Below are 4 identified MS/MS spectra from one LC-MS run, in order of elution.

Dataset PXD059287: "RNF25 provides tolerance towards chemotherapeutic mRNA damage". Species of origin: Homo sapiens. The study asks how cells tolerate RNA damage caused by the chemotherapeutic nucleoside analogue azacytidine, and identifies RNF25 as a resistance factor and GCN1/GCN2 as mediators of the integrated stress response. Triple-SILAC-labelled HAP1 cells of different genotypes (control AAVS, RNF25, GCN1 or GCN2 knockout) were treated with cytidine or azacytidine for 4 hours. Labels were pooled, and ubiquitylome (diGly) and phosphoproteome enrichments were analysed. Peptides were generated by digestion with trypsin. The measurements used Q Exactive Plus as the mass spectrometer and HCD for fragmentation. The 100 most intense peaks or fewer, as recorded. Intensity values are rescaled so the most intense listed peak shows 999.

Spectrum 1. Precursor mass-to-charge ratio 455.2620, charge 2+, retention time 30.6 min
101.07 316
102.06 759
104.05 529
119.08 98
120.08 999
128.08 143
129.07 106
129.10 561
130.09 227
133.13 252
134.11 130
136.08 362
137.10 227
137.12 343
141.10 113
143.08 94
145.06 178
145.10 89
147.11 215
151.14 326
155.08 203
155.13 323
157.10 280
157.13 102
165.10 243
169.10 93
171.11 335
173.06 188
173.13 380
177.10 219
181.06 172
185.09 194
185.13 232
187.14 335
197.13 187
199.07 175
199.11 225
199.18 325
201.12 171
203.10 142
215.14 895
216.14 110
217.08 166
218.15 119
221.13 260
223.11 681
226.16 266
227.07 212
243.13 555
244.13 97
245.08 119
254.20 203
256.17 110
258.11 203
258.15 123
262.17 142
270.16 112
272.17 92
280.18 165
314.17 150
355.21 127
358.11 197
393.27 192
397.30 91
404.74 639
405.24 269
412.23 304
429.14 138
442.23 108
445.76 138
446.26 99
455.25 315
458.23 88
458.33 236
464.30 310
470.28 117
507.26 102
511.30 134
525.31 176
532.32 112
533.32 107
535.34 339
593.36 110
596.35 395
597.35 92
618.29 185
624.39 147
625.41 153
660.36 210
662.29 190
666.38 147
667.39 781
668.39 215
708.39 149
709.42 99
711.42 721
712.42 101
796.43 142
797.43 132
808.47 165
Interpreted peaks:
155.13  y1+
226.16  y2+
355.21  y3+
412.23  y4+
525.31  y5+
596.35  y6+
667.39  y7+
796.43  y8+
243.13  b2+
314.17  b3+
137.12  y1-H2O+
215.14  a2+
102.06  Imm-E
216.14  a2+ isotope
597.35  y6+ isotope
668.39  y7+ isotope
Putative IDs:
#1 LEAALGEAK(+8.01) (prob. 0.99)
Theoretical neutral mass: 908.5058 Da | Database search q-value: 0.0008 | Observed mass: 908.509 Da

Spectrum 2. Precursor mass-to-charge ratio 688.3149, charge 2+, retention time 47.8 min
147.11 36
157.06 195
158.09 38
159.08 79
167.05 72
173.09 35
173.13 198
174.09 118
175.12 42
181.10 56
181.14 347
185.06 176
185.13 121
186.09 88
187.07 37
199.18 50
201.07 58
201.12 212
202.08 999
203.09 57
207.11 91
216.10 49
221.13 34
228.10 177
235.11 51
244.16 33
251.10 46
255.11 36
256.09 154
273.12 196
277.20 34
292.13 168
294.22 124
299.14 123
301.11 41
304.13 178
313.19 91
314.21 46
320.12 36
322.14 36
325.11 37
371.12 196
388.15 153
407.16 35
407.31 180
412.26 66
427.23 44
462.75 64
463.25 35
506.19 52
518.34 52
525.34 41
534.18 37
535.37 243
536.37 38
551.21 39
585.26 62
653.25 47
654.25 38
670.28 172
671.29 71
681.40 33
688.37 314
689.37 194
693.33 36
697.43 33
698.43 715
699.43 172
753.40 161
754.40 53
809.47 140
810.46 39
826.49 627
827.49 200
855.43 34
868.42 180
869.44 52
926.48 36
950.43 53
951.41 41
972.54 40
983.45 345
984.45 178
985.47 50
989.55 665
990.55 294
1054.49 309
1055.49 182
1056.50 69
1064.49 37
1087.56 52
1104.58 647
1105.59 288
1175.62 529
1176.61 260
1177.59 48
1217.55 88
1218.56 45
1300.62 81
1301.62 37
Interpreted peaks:
185.13  y1+
313.19  y2+
412.26  y3+
525.34  y4+
753.40  y5+
868.42  y6+
983.45  y7+
1054.49  y8+
1217.55  y9+
159.08  b2+
322.14  b3+
304.13  b3-H2O+
754.40  y5+ isotope
984.45  y7+ isotope
1055.49  y8+ isotope
1056.50  y8+ 2nd isotope
1218.56  y9+ isotope
Putative IDs:
#1 GTYADDC[+125.0477]LVQR[+10.0083] (prob. 0.90)
Observed mass: 1374.615 Da

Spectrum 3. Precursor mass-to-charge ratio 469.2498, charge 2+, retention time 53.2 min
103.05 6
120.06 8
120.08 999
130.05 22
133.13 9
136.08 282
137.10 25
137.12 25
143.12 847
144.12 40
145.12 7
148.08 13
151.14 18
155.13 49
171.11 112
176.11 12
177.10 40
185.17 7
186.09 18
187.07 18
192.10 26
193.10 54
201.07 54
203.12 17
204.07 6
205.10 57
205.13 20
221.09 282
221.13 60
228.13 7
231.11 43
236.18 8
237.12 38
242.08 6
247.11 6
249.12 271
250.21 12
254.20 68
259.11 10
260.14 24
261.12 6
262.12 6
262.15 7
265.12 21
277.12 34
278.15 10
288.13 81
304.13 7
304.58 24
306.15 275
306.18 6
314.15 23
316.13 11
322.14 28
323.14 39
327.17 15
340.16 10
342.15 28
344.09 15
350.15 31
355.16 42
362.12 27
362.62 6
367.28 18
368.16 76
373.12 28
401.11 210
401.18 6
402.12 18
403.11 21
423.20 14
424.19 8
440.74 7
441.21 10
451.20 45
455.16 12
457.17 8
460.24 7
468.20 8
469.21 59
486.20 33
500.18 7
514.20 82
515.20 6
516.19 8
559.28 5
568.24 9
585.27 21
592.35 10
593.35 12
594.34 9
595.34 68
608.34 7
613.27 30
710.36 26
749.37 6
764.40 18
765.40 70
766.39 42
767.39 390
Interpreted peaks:
155.13  y1+
254.20  y2+
367.28  y3+
595.34  y4+
710.36  y5+
767.39  y6+
440.74  y7++
171.11  b2+
228.13  b3+
137.12  y1-H2O+
236.18  y2-H2O+
749.37  y6-H2O+
143.12  a2+
460.24  prec-H2O++
401.11  GDC[+125.0477] internal
441.21  C[+125.0477]LV internal
457.17  DC[+125.0477]L internal
514.20  LGDC[+125.0477] internal
144.12  a2+ isotope
145.12  a2+ 2nd isotope
402.12  GDC[+125.0477] internal isotope
515.20  LGDC[+125.0477] internal isotope
Putative IDs:
#1 GLGDC[+125.0477]LVK[+8.0142] (prob. 0.90)
Observed mass: 936.485 Da

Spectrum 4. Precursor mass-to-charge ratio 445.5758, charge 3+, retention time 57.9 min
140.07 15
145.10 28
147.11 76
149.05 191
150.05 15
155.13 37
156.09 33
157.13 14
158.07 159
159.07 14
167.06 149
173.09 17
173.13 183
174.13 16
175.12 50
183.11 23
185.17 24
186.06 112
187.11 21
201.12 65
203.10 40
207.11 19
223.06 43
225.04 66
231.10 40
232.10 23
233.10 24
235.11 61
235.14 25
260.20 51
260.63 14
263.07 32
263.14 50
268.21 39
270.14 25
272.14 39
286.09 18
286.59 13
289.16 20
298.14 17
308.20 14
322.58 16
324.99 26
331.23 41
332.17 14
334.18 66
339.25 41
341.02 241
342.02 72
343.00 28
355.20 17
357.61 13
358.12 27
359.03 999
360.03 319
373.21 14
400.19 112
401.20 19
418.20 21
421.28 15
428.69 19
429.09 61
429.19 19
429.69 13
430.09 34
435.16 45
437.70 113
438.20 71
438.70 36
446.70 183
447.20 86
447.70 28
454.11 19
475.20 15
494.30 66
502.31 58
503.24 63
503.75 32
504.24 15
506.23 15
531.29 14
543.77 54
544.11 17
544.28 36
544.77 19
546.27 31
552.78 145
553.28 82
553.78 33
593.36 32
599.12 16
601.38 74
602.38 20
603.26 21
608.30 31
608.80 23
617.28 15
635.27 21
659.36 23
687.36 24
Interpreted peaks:
155.13  y1+
268.21  y2+
339.25  y3+
502.31  y4+
601.38  y5+
201.12  b2+
373.21  b4+
635.27  b6+
183.11  b2-H2O+
355.20  b4-H2O+
173.13  a2+
174.13  a2+ isotope
602.38  y5+ isotope
Putative IDs:
#1 TVTAM(+15.99)DVVYALK(+8.01) (prob. 0.90)
Theoretical neutral mass: 1333.7043 Da | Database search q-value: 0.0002 | Observed mass: 1333.706 Da